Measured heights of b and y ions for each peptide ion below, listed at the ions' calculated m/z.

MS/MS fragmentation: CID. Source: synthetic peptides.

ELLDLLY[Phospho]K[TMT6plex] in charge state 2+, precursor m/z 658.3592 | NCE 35
mass=243.134;height=22 (b2+)
mass=356.218;height=4 (b3+)
mass=376.276;height=64 (y1+)
mass=423.240;height=9 (y4++)
mass=471.245;height=9 (b4+)
mass=480.754;height=11 (y5++)
mass=537.296;height=16 (y6++)
mass=584.329;height=20 (b5+)
mass=593.838;height=22 (y7++)
mass=619.305;height=100 (y2+)
mass=697.413;height=13 (b6+)
mass=732.389;height=35 (y3+)
mass=845.474;height=13 (y4+)
mass=940.443;height=24 (b7+)
mass=960.500;height=8 (y5+)
mass=1073.584;height=12 (y6+)
mass=1186.669;height=4 (y7+)

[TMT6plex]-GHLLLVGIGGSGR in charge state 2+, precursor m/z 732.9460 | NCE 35
mass=232.140;height=3 (y2+)
mass=273.653;height=3 (y6++)
mass=287.192;height=20 (b1+)
mass=302.164;height=3 (y7++)
mass=351.698;height=1 (y8++)
mass=376.194;height=42 (y4+)
mass=424.251;height=49 (b2+)
mass=431.789;height=7 (b6++)
mass=433.215;height=28 (y5+)
mass=460.300;height=17 (b7++)
mass=464.782;height=7 (y10++)
mass=516.842;height=4 (b8++)
mass=521.324;height=3 (y11++)
mass=537.335;height=79 (b3+)
mass=545.353;height=8 (b9++)
mass=546.299;height=17 (y6+)
mass=573.863;height=4 (b10++)
mass=589.854;height=6 (y12++)
mass=603.321;height=85 (y7+)
mass=617.379;height=8 (b11++)
mass=645.890;height=24 (b12++)
mass=650.419;height=100 (b4+)
mass=702.389;height=94 (y8+)
mass=763.503;height=79 (b5+)
mass=815.473;height=86 (y9+)
mass=862.571;height=68 (b6+)
mass=919.593;height=51 (b7+)
mass=928.557;height=96 (y10+)
mass=1032.677;height=28 (b8+)
mass=1041.641;height=46 (y11+)
mass=1089.698;height=15 (b9+)
mass=1146.720;height=1 (b10+)
mass=1178.700;height=25 (y12+)
mass=1233.752;height=1 (b11+)
mass=1290.773;height=13 (b12+)

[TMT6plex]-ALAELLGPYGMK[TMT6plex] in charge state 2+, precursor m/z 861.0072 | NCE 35
mass=301.207;height=10 (b1+)
mass=376.276;height=15 (y1+)
mass=414.291;height=15 (b2+)
mass=485.328;height=15 (b3+)
mass=507.316;height=5 (y2+)
mass=564.338;height=15 (y3+)
mass=614.371;height=47 (b4+)
mass=710.907;height=2 (y11++)
mass=727.455;height=66 (b5+)
mass=824.454;height=50 (y5+)
mass=840.539;height=73 (b6+)
mass=881.475;height=100 (y6+)
mass=897.561;height=39 (b7+)
mass=994.613;height=40 (b8+)
mass=1107.643;height=22 (y8+)
mass=1157.677;height=5 (b9+)
mass=1214.698;height=4 (b10+)
mass=1236.686;height=14 (y9+)
mass=1307.723;height=14 (y10+)
mass=1345.739;height=8 (b11+)
mass=1420.807;height=10 (y11+)

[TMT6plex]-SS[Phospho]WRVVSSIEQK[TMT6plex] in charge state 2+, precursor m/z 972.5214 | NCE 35
mass=317.202;height=3 (b1+)
mass=376.276;height=60 (y1+)
mass=484.201;height=7 (b2+)
mass=504.334;height=49 (y2+)
mass=556.279;height=4 (b7++)
mass=559.835;height=5 (y8++)
mass=599.795;height=3 (b8++)
mass=633.377;height=40 (y3+)
mass=637.885;height=4 (y9++)
mass=656.337;height=8 (b9++)
mass=670.280;height=5 (b3+)
mass=720.858;height=12 (b10++)
mass=730.925;height=47 (y10++)
mass=746.461;height=20 (y4+)
mass=784.887;height=100 (b11++)
mass=814.424;height=18 (y11++)
mass=826.381;height=29 (b4+)
mass=833.493;height=20 (y5+)
mass=920.525;height=69 (y6+)
mass=925.449;height=82 (b5+)
mass=1019.593;height=28 (y7+)
mass=1024.518;height=21 (b6+)
mass=1111.550;height=5 (b7+)
mass=1118.662;height=28 (y8+)
mass=1198.582;height=5 (b8+)
mass=1274.763;height=14 (y9+)
mass=1311.666;height=14 (b9+)
mass=1440.709;height=17 (b10+)
mass=1460.842;height=32 (y10+)
mass=1568.767;height=19 (b11+)

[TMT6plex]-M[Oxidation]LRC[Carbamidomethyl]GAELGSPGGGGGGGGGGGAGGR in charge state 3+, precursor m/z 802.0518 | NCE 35
mass=532.265;height=20 (b7++)
mass=586.264;height=20 (y17++)
mass=588.807;height=20 (b8++)
mass=614.774;height=20 (y18++)
mass=660.834;height=40 (b10++)
mass=873.392;height=20 (y13+)
mass=930.414;height=20 (y14+)
mass=987.435;height=40 (y15+)
mass=1084.488;height=100 (y16+)
mass=1228.541;height=20 (y18+)
mass=1320.660;height=20 (b10+)

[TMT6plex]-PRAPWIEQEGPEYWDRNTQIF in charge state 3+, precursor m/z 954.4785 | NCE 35
mass=419.250;height=2 (b5++)
mass=475.792;height=7 (b6++)
mass=483.324;height=2 (b2+)
mass=540.267;height=25 (y8++)
mass=554.361;height=2 (b3+)
mass=604.343;height=27 (b8++)
mass=668.864;height=66 (b9++)
mass=697.375;height=43 (b10++)
mass=734.846;height=7 (y11++)
mass=745.901;height=7 (b11++)
mass=763.357;height=5 (y12++)
mass=778.421;height=20 (y6+)
mass=810.423;height=50 (b12++)
mass=827.878;height=9 (y13++)
mass=837.493;height=16 (b5+)
mass=891.908;height=20 (y14++)
mass=893.448;height=43 (y7+)
mass=984.994;height=14 (b14++)
mass=1042.507;height=45 (b15++)
mass=1079.527;height=34 (y8+)
mass=1120.558;height=9 (b16++)
mass=1154.537;height=2 (y18++)
mass=1177.579;height=9 (b17++)
mass=1207.678;height=9 (b8+)
mass=1228.103;height=20 (b18++)
mass=1242.590;height=14 (y9+)
mass=1292.133;height=100 (b19++)
mass=1336.721;height=16 (b9+)
mass=1348.675;height=9 (b20++)
mass=1393.743;height=11 (b10+)
mass=1468.686;height=11 (y11+)
mass=1525.707;height=18 (y12+)
mass=1619.838;height=2 (b12+)
mass=1654.750;height=5 (y13+)

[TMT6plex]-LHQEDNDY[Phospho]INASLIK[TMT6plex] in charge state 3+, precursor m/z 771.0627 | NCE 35
mass=343.254;height=3 (b1+)
mass=345.242;height=10 (y4++)
mass=376.276;height=47 (y1+)
mass=426.724;height=1 (b5++)
mass=480.313;height=2 (b2+)
mass=483.746;height=3 (b6++)
mass=489.360;height=93 (y2+)
mass=541.259;height=9 (b7++)
mass=602.444;height=26 (y3+)
mass=608.372;height=2 (b3+)
mass=615.838;height=2 (y8++)
mass=662.774;height=49 (b8++)
mass=673.352;height=3 (y9++)
mass=689.476;height=40 (y4+)
mass=719.316;height=39 (b9++)
mass=737.414;height=6 (b4+)
mass=760.513;height=15 (y5+)
mass=776.338;height=19 (b10++)
mass=811.856;height=100 (b11++)
mass=852.441;height=5 (b5+)
mass=855.372;height=19 (b12++)
mass=874.556;height=22 (y6+)
mass=911.914;height=20 (b13++)
mass=916.437;height=1 (y13++)
mass=966.484;height=1 (b6+)
mass=968.456;height=48 (b14++)
mass=987.640;height=4 (y7+)
mass=1081.511;height=3 (b7+)
mass=1230.670;height=1 (y8+)
mass=1324.541;height=2 (b8+)
mass=1437.625;height=2 (b9+)

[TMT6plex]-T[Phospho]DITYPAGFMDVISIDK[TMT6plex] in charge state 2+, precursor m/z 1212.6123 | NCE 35
mass=376.276;height=17 (y1+)
mass=411.184;height=3 (b1+)
mass=491.303;height=5 (y2+)
mass=526.211;height=10 (b2+)
mass=604.387;height=5 (y3+)
mass=639.295;height=18 (b3+)
mass=677.368;height=3 (y10++)
mass=691.419;height=13 (y4+)
mass=712.886;height=2 (y11++)
mass=740.343;height=5 (b4+)
mass=804.503;height=9 (y5+)
mass=842.945;height=4 (y13++)
mass=893.468;height=5 (y14++)
mass=903.406;height=37 (b5+)
mass=950.010;height=5 (y15++)
mass=1000.459;height=7 (b6+)
mass=1007.524;height=10 (y16++)
mass=1018.598;height=17 (y7+)
mass=1071.496;height=8 (b7+)
mass=1128.518;height=12 (b8+)
mass=1149.639;height=22 (y8+)
mass=1296.707;height=8 (y9+)
mass=1353.729;height=13 (y10+)
mass=1406.626;height=7 (b10+)
mass=1424.766;height=9 (y11+)
mass=1521.653;height=100 (b11+)
mass=1620.722;height=5 (b12+)
mass=1684.882;height=11 (y13+)
mass=1733.806;height=5 (b13+)
mass=1785.929;height=16 (y14+)
mass=1820.838;height=1 (b14+)
mass=1899.014;height=12 (y15+)

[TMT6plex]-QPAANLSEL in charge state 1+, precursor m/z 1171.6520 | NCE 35
mass=358.229;height=24 (b1+)
mass=455.282;height=3 (b2+)
mass=526.319;height=19 (b3+)
mass=575.304;height=1 (y5+)
mass=597.356;height=28 (b4+)
mass=646.341;height=2 (y6+)
mass=711.399;height=56 (b5+)
mass=814.430;height=90 (y8+)
mass=824.483;height=69 (b6+)
mass=911.515;height=43 (b7+)
mass=1040.557;height=100 (b8+)

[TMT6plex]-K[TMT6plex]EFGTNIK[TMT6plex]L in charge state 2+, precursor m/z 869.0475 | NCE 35
mass=489.360;height=18 (y2+)
mass=511.316;height=3 (y7++)
mass=568.329;height=8 (b6++)
mass=587.428;height=20 (b1+)
mass=602.444;height=7 (y3+)
mass=624.871;height=5 (b7++)
mass=716.487;height=30 (y4+)
mass=803.500;height=100 (b8++)
mass=817.534;height=6 (y5+)
mass=863.539;height=1 (b3+)
mass=874.556;height=4 (y6+)
mass=920.561;height=5 (b4+)
mass=1021.608;height=25 (b5+)
mass=1135.651;height=13 (b6+)
mass=1150.667;height=20 (y8+)
mass=1248.735;height=18 (b7+)

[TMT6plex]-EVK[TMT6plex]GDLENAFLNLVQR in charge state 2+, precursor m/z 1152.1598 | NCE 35
mass=359.213;height=4 (b1+)
mass=402.246;height=1 (y3+)
mass=458.281;height=4 (b2+)
mass=515.330;height=2 (y4+)
mass=629.373;height=9 (y5+)
mass=672.382;height=3 (b8++)
mass=707.901;height=7 (b9++)
mass=742.457;height=7 (y6+)
mass=781.435;height=8 (b10++)
mass=815.539;height=17 (b3+)
mass=837.977;height=4 (b11++)
mass=872.561;height=5 (b4+)
mass=889.525;height=11 (y7+)
mass=894.998;height=19 (b12++)
mass=923.523;height=11 (y14++)
mass=951.540;height=16 (b13++)
mass=960.562;height=8 (y8+)
mass=973.057;height=32 (y15++)
mass=987.588;height=88 (b5+)
mass=1001.075;height=10 (b14++)
mass=1065.104;height=10 (b15++)
mass=1074.605;height=57 (y9+)
mass=1100.672;height=8 (b6+)
mass=1203.648;height=8 (y10+)
mass=1229.714;height=23 (b7+)
mass=1316.732;height=100 (y11+)
mass=1343.757;height=10 (b8+)
mass=1414.794;height=12 (b9+)
mass=1431.759;height=7 (y12+)
mass=1488.781;height=29 (y13+)
mass=1561.863;height=10 (b10+)
mass=1674.947;height=9 (b11+)
mass=1788.990;height=8 (b12+)
mass=1846.038;height=9 (y14+)
mass=1902.074;height=5 (b13+)
mass=1945.107;height=7 (y15+)

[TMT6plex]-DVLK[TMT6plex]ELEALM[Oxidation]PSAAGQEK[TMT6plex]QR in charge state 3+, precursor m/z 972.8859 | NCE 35
mass=345.197;height=14 (b1+)
mass=522.329;height=14 (b5++)
mass=643.392;height=43 (b7++)
mass=650.862;height=29 (y10++)
mass=678.911;height=57 (b8++)
mass=735.453;height=57 (b9++)
mass=808.970;height=43 (b10++)
mass=816.440;height=14 (y13++)
mass=901.013;height=14 (b12++)
mass=914.608;height=29 (b4+)
mass=936.531;height=14 (b13++)
mass=937.504;height=29 (y15++)
mass=1045.595;height=14 (y7+)
mass=1285.777;height=29 (b7+)
mass=1286.730;height=14 (y19++)
mass=1300.717;height=100 (y10+)
mass=1371.769;height=14 (b19++)

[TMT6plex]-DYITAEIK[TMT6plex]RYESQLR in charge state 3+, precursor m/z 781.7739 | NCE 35
mass=288.203;height=1 (y2+)
mass=345.197;height=34 (b1+)
mass=416.262;height=3 (y3+)
mass=476.254;height=3 (y7++)
mass=503.294;height=44 (y4+)
mass=508.260;height=23 (b2+)
mass=621.345;height=21 (b3+)
mass=632.336;height=6 (y5+)
mass=654.883;height=4 (y8++)
mass=696.911;height=8 (b8++)
mass=711.425;height=48 (y9++)
mass=722.392;height=11 (b4+)
mass=793.429;height=14 (b5+)
mass=795.400;height=18 (y6+)
mass=811.465;height=7 (y11++)
mass=856.493;height=8 (b10++)
mass=861.989;height=18 (y12++)
mass=918.531;height=13 (y13++)
mass=921.014;height=42 (b11++)
mass=922.472;height=70 (b6+)
mass=951.501;height=6 (y7+)
mass=964.530;height=6 (b12++)
mass=1000.062;height=100 (y14++)
mass=1028.559;height=38 (b13++)
mass=1035.556;height=6 (b7+)
mass=1085.101;height=44 (b14++)
mass=1392.814;height=1 (b8+)

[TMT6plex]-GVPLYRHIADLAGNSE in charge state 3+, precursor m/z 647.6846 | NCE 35
mass=235.092;height=4 (y2+)
mass=349.135;height=1 (y3+)
mass=386.260;height=2 (b2+)
mass=406.157;height=3 (y4+)
mass=458.284;height=6 (b6++)
mass=477.194;height=5 (y5+)
mass=483.313;height=1 (b3+)
mass=513.746;height=1 (y10++)
mass=526.814;height=5 (b7++)
mass=583.356;height=20 (b8++)
mass=590.278;height=12 (y6+)
mass=591.797;height=8 (y11++)
mass=596.397;height=2 (b4+)
mass=618.874;height=31 (b9++)
mass=676.388;height=48 (b10++)
mass=705.305;height=3 (y7+)
mass=732.930;height=52 (b11++)
mass=759.460;height=3 (b5+)
mass=768.448;height=100 (b12++)
mass=776.342;height=4 (y8+)
mass=796.959;height=40 (b13++)
mass=853.981;height=61 (b14++)
mass=889.426;height=3 (y9+)
mass=897.497;height=8 (b15++)